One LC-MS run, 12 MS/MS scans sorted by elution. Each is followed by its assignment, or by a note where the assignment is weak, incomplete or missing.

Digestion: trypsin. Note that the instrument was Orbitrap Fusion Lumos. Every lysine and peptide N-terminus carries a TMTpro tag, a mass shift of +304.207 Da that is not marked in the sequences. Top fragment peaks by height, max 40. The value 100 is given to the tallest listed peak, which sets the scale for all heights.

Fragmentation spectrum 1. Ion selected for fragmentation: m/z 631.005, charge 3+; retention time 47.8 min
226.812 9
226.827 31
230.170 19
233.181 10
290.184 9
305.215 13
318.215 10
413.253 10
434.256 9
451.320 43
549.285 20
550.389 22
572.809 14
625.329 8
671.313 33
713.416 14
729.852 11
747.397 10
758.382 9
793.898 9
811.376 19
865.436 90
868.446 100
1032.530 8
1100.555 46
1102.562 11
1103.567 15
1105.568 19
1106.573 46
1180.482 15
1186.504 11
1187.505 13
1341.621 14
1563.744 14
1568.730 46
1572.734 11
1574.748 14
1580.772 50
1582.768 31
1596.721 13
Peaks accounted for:
ion	m/z
y1 +K	451.320
y2 +V	550.389
y7^2	572.809
y10^2 +NQE	758.382
b4	747.397
b9	1341.621
precursor-NH3^3	625.329
tag ion	305.215
Peptide matches:
* ANQEITENDVK + a sodium ion in place of a proton (+21.982 Da) (site open) [0.40]

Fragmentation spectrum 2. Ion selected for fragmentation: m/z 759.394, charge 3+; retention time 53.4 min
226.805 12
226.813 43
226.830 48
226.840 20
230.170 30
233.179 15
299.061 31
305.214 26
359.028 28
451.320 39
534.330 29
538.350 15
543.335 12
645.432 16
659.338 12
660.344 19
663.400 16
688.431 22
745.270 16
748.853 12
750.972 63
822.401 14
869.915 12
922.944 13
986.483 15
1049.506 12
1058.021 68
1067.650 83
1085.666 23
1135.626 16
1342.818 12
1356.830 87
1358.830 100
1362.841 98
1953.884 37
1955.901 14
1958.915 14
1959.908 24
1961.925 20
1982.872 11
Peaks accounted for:
ion	m/z
y1 +K	451.320
y2 +S	538.350
y7	1135.626
b4	822.401
b9^2	748.853
b11^2 +IE	869.915
tag ion	305.214
Peptide matches:
* MQEQ(deam)YRPEEIESK [0.35]
* MQ(deam)EQYRPEEIESK [0.25]

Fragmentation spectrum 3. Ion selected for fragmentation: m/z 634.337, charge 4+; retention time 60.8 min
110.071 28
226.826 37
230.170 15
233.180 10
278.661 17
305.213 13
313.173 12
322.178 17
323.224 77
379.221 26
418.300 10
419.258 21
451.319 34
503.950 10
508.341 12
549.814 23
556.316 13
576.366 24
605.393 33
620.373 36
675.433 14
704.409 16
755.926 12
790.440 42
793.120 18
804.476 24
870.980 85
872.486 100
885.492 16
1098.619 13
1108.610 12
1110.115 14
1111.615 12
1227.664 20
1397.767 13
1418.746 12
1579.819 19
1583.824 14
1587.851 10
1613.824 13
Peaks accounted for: no assignments
Peptide matches: unassigned

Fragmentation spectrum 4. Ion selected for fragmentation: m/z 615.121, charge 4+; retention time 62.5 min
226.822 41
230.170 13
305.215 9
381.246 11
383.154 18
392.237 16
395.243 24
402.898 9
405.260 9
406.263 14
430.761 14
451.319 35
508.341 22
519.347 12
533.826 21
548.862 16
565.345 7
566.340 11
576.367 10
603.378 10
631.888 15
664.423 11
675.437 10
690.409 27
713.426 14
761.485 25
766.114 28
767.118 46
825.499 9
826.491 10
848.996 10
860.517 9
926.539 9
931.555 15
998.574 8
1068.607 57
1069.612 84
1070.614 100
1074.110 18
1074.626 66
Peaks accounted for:
ion	m/z
y1 +K	451.319
y2 +G	508.341
y4 +GV	664.423
y5 +P	761.485
y5^2	381.246
b1 +T	406.263
b4^2 +KNN	533.826
b6^2 +PV	631.888
b10^2	848.996
tag ion	305.215
Peptide matches:
* TKNNPVLIGEPGVGK, carrying a sodium ion in place of a proton (+21.982 Da) at an undetermined site [0.90]

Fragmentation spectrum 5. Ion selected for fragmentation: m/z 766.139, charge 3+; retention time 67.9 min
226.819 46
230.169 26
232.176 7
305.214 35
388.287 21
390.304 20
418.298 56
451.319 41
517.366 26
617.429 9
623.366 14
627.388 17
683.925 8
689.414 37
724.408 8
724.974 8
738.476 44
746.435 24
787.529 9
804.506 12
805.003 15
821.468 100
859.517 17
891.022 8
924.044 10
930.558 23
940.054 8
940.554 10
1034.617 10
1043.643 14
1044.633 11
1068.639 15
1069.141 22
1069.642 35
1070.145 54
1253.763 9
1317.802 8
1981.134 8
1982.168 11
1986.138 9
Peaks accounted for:
ion	m/z
y1 +K	451.319
y3 +GN(deam)	623.366
y4 +T	724.408
y5 +P	821.468
y6 +K	1253.763
y6^2	627.388
y7^2 +I	683.925
y10^2 +GIA	804.506
y13^2 +VGD	940.054
b1 +I	418.298
b2 +V	517.366
b4 +GD	689.414
b5 +G	746.435
b6 +I	859.517
b7 +A	930.558
b8 +I	1043.643
b9^2 +K	738.476
a1	390.304
internal AIK	617.429
tag ion	305.214
y10^2+i	805.003
y13^2+i	940.554
Peptide matches:
* IVGDGIAIKPTGN(deam)K [0.98]

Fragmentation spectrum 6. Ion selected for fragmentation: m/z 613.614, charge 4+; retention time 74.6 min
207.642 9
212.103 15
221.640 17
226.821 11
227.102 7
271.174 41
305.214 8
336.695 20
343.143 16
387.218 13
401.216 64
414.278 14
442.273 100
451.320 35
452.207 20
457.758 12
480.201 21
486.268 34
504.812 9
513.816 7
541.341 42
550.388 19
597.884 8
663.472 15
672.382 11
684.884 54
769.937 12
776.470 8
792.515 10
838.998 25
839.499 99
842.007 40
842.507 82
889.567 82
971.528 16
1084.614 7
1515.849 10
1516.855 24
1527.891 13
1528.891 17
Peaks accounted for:
ion	m/z
y1 +K	451.320
y2 +V	550.388
y3 +L	663.472
y4 +E	792.515
y5 +P	889.567
y6^2 +H	513.816
b1 +H	442.273
b1^2	221.640
b2 +V	541.341
b2^2	271.174
y6-H2O^2	504.812
a1	414.278
tag ion	305.214
Peptide matches:
* HVIELGIPNM(ox)HPELVK picked at isotope +1 [0.80]

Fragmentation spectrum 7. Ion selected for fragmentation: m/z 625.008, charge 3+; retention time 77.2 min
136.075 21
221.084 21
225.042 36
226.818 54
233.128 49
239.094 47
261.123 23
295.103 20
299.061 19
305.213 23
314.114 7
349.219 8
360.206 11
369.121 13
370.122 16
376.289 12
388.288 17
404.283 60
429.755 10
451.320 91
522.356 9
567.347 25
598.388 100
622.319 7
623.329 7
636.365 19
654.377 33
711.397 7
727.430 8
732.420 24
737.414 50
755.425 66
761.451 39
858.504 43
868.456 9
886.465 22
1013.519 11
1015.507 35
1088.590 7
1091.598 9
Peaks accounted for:
ion	m/z
y1 +K	451.320
y2 +F	598.388
y3 +Y	761.451
y4 +P	858.504
y4^2	429.755
b1 +V	404.283
b2 +Y	567.347
b3 +S	654.377
b4 +T	755.425
b5 +M	886.465
b6 +E	1015.507
b3-H2O	636.365
b4-H2O	737.414
b5-H2O	868.456
a1	376.289
a4	727.430
internal PY-CO	233.128
internal PY	261.123
immonium Y	136.075
tag ion	305.213
Peptide matches:
* VYSTMEPYFK [0.99]

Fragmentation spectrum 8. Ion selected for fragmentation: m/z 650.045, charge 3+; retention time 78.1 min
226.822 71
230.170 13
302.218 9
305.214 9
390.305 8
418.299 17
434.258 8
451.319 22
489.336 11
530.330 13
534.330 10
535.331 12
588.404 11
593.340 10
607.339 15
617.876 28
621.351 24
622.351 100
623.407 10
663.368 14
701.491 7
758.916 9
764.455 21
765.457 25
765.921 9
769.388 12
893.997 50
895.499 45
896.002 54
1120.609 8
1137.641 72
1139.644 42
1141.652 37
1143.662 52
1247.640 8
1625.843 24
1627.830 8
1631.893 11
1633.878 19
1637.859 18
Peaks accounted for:
ion	m/z
y1 +K	451.319
y3 +TA	623.407
y9	1247.640
y12^2 +AVI	765.921
b1 +I	418.299
b2 +A	489.336
b3 +V	588.404
b4 +I	701.491
a1	390.305
tag ion	305.214
Peptide matches:
* IAVIGLTTDDTAK, carrying a sodium ion in place of a proton (+21.982 Da) at an undetermined site [0.40]

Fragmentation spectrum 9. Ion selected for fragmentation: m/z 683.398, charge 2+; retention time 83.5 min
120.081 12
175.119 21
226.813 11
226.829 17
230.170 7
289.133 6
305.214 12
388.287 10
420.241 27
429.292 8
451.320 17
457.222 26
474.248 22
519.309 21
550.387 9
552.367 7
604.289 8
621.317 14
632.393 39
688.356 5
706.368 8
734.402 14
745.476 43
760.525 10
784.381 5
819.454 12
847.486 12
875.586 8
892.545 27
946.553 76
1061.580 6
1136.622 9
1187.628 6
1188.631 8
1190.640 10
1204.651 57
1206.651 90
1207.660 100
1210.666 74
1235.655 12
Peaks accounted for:
ion	m/z
y1 +R	175.119
y4 +PAM	474.248
y5 +F	621.317
y6 +L	734.402
y7 +I	847.486
y8 +V	946.553
b1 +D	420.241
b2 +V	519.309
b3 +I	632.393
b4 +L	745.476
b5 +F	892.545
y2-NH3	289.133
y4-NH3	457.222
y5-NH3	604.289
immonium F	120.081
tag ion	305.214
Peptide matches:
* DVILFPAMR [0.99]

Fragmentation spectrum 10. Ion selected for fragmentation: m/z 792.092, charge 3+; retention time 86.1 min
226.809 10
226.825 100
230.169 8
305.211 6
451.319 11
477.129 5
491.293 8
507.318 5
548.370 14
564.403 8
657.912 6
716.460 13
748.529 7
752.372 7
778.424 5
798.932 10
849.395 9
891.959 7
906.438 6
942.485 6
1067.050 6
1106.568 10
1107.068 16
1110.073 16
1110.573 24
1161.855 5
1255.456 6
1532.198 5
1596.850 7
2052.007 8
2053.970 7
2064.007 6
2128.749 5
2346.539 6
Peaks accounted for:
ion	m/z
y1 +K	451.319
y2 +L	564.403
y4 +AL	748.529
y13	1596.850
y13^2	798.932
y14^2 +W	891.959
y15^2 +T	942.485
b1 +W	491.293
b3 +TW	778.424
tag ion	305.211
Peptide matches:
* WTWPAGENDGSVALLK, carrying a sodium ion in place of a proton (+21.982 Da) at an undetermined site [0.40]

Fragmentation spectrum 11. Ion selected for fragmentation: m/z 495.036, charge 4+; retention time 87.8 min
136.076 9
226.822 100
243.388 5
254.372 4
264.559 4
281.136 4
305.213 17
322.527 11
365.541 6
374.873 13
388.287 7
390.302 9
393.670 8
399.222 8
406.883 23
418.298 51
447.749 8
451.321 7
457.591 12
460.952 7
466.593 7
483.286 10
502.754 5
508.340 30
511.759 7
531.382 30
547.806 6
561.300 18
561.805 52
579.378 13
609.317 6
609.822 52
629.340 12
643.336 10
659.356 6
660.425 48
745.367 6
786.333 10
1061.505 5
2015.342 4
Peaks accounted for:
ion	m/z
y1 +K	451.321
y2 +G	508.340
y3 +A	579.378
y6^2 +E(ca)YI	511.759
y7^2 +V	561.300
y8^2 +P	609.822
y9^2 +V	659.356
b1 +L	418.298
b2 +I	531.382
b3 +E	660.425
y6-H2O^2	502.754
a1	390.302
immonium Y	136.076
tag ion	305.213
Peptide matches:
* LIEVPVEYIAGK and a calcium ion in place of two protons (+37.947 Da), position not fixed by the fragments [0.90]

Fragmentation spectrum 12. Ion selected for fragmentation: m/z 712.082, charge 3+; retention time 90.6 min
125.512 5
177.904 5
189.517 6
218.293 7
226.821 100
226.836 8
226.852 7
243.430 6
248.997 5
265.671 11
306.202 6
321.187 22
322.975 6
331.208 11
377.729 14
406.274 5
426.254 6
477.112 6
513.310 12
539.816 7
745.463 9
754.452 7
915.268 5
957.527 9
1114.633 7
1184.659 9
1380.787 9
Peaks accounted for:
ion	m/z
y3 +GVR	331.208
y9	957.527
y12 +AGV	1184.659
y14 +PV	1380.787
b2 +AH	513.310
b3^2 +Q	321.187
b4 +L	754.452
b4^2	377.729
b5^2 +P	426.254
b8^2 +VAG	539.816
Peptide matches:
* AHQLPVAGVVEAVIDGVR [0.90]